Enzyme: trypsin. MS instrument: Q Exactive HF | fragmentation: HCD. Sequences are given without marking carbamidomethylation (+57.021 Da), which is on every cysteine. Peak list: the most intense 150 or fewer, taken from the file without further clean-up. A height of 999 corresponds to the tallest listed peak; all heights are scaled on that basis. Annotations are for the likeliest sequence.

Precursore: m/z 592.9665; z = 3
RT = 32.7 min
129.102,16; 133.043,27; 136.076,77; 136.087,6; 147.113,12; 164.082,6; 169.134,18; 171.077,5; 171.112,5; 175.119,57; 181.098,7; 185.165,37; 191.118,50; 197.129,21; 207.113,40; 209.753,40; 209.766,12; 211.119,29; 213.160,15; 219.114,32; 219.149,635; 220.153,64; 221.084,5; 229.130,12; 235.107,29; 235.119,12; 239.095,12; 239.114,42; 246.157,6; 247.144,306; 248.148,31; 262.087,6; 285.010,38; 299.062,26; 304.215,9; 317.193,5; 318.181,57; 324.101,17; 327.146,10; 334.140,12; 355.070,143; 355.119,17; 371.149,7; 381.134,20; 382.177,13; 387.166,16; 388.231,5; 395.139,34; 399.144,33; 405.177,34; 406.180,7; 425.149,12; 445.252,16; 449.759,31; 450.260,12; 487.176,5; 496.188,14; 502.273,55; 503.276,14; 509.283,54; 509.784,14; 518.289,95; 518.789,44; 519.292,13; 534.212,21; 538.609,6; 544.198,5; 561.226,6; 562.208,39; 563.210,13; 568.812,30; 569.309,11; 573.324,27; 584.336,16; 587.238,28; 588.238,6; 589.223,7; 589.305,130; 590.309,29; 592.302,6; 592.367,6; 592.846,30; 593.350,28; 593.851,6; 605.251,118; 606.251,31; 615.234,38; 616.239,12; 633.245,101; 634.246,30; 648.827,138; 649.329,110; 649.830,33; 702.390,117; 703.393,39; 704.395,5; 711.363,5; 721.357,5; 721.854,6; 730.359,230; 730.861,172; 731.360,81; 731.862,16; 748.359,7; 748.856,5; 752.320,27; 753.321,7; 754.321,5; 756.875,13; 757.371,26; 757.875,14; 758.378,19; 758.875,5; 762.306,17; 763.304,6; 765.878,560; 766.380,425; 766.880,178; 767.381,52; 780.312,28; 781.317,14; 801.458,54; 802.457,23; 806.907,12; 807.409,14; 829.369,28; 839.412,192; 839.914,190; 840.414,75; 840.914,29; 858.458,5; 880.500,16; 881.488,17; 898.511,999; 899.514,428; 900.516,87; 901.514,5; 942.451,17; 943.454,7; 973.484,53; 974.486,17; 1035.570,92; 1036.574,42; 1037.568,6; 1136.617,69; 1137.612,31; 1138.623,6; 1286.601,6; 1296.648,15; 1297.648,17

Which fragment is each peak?
m/z 175.119: y1
m/z 246.157: y2
m/z 317.193: y3
m/z 388.231: y4
m/z 445.252: y5
m/z 502.273: y6
m/z 589.305: y7
m/z 702.390: y8
m/z 801.458: y9
m/z 898.511: y10
m/z 449.759: y10^2+
m/z 1035.570: y11
m/z 518.289: y11^2+
m/z 1136.617: y12
m/z 568.812: y12^2+
m/z 1296.648: y13
m/z 648.827: y13^2+
m/z 730.359: y14^2+
m/z 765.878: y15^2+
m/z 839.412: y16^2+
m/z 247.144: b2
m/z 318.181: b3
m/z 880.500: y10-H2O
m/z 881.488: y10-NH3
m/z 509.283: y11-H2O^2+
m/z 721.357: y14-H2O^2+
m/z 756.875: y15-H2O^2+
m/z 721.854: b14-H2O^2+
m/z 757.371: b15-H2O^2+
m/z 219.149: a2
m/z 169.134: internal-PV-CO
m/z 185.165: internal-VL-CO
m/z 191.118: internal-FA-CO
m/z 197.129: internal-PV
m/z 207.113: internal-AY-CO
m/z 211.119: internal-TH-CO
m/z 213.160: internal-VL
m/z 219.114: internal-FA
m/z 235.107: internal-AY
m/z 235.119: internal-HP
m/z 239.114: internal-TH
m/z 262.087: internal-CT
m/z 324.101: internal-YC
m/z 381.134: internal-CTH-H2O
m/z 382.177: internal-FAY
m/z 395.139: internal-AYC
m/z 399.144: internal-CTH
m/z 425.149: internal-YCT
m/z 496.188: internal-AYCT
m/z 562.208: internal-YCTH
m/z 133.043: immonium C(cam)
m/z 136.076: immonium Y
m/z 220.153: a2 13C
m/z 248.148: b2 13C
m/z 450.260: y10^2+ 13C
m/z 503.276: y6 13C
m/z 509.784: y11-H2O^2+ 13C
m/z 518.789: y11^2+ 13C
m/z 519.292: y11^2+ 13C2
m/z 563.210: internal-YCTH 13C
m/z 569.309: y12^2+ 13C
m/z 590.309: y7 13C
m/z 649.329: y13^2+ 13C
m/z 649.830: y13^2+ 13C2
m/z 703.393: y8 13C
m/z 704.395: y8 13C2
m/z 730.861: y14^2+ 13C
m/z 731.360: y14^2+ 13C2
m/z 731.862: y14^2+ 13C3
m/z 757.875: b15-H2O^2+ 13C
m/z 758.378: b15-H2O^2+ 13C2
m/z 758.875: b15-H2O^2+ 13C3
m/z 766.380: y15^2+ 13C
m/z 766.880: y15^2+ 13C2
m/z 767.381: y15^2+ 13C3
m/z 802.457: y9 13C
m/z 839.914: y16^2+ 13C
m/z 840.414: y16^2+ 13C2
m/z 840.914: y16^2+ 13C3
m/z 899.514: y10 13C
m/z 900.516: y10 13C2
m/z 901.514: y10 13C3
m/z 1036.574: y11 13C
m/z 1037.568: y11 13C2
m/z 1137.612: y12 13C
m/z 1138.623: y12 13C2
m/z 1297.648: y13 13C

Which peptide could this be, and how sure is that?
#1 VFAYCTHPVLSGGAAAR (prob. 99%)

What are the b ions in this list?
b2 and b3.

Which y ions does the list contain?
y1, y2, y3, y4, y5, y6, y7, y8, y9, y10, y11, y12, y13, y14, y15 and y16.

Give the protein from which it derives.
Ribose-phosphate pyrophosphokinase (prsA, Q0KEP8), residues 245 to 261.

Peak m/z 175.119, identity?
The peak at m/z 175.119 is y1: the last residue (R), charge 1+.